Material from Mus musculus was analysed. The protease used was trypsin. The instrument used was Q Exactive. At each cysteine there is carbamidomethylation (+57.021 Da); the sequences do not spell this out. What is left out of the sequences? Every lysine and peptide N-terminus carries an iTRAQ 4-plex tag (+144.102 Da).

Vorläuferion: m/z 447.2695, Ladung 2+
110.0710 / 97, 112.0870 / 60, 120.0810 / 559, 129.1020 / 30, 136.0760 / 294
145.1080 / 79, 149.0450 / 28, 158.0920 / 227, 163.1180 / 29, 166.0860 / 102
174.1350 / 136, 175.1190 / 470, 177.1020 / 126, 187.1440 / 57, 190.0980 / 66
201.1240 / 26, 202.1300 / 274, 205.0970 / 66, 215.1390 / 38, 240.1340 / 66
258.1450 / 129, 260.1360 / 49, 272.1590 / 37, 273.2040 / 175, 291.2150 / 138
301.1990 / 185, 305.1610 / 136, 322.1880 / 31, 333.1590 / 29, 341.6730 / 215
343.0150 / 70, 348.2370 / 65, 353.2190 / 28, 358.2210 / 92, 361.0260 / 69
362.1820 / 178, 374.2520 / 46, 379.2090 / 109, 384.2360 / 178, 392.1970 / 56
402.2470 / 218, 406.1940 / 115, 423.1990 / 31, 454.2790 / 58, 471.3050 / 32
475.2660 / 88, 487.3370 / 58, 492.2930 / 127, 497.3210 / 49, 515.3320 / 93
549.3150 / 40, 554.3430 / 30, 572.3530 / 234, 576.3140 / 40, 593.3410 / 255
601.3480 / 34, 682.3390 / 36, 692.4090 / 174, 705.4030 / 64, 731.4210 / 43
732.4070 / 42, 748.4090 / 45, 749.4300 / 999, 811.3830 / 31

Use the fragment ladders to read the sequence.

Precursor m/z = 447.2695, charge = 2+, neutral mass = 892.524 Da.

Beginning at water plus a proton (19.018), read the y ions from the C-terminus:
y1 175.1190: +156.1012 = R
y2 322.1880: +147.0690 = F
y3 379.2090: +57.0210 = G
y4 492.2930: +113.0840 = L/I
y5 593.3410: +101.0480 = T
y6 692.4090: +99.0680 = V
Last y ion to whole peptide (MH+): 201.12 = G with the terminal +144.10

b-ion ladder, read starting at the N-terminus, from a single proton (1.007):
b1 202.1300: +201.1227 = G with the terminal +144.10
b2 301.1990: +99.0690 = V
b3 402.2470: +101.0480 = T
b4 515.3320: +113.0850 = L/I
b5 572.3530: +57.0210 = G
Final b -> MH+ less water: 303.17 = a mass that would fit F + R

The matching sequence is GVTLGFR, which has a calculated mass of 892.525 Da. The mass differences alone cannot distinguish L from I.

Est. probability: 99%
Ions assigned: imm(R-NH3) = 112.0870, imm(F) = 120.0810, whole tag = 145.1080, y1-NH3 = 158.0920, a1 = 174.1350, y1 = 175.1190, int(GF-CO) = 177.1020, int(TL-CO) = 187.1440, int(VT) = 201.1240, b1 = 202.1300, int(GF) = 205.0970, int(TL) = 215.1390, int(TLG) = 272.1590, a2 = 273.2040, b2 = 301.1990, y2-NH3 = 305.1610, y2 = 322.1880, y3-NH3 = 362.1820, a3 = 374.2520, y3 = 379.2090, b3-H2O = 384.2360, b3 = 402.2470, y4-NH3 = 475.2660, a4 = 487.3370, y4 = 492.2930, b4-H2O = 497.3210, b4 = 515.3320, b5-H2O = 554.3430, b5 = 572.3530, y5-NH3 = 576.3140, y5 = 593.3410, y6 = 692.4090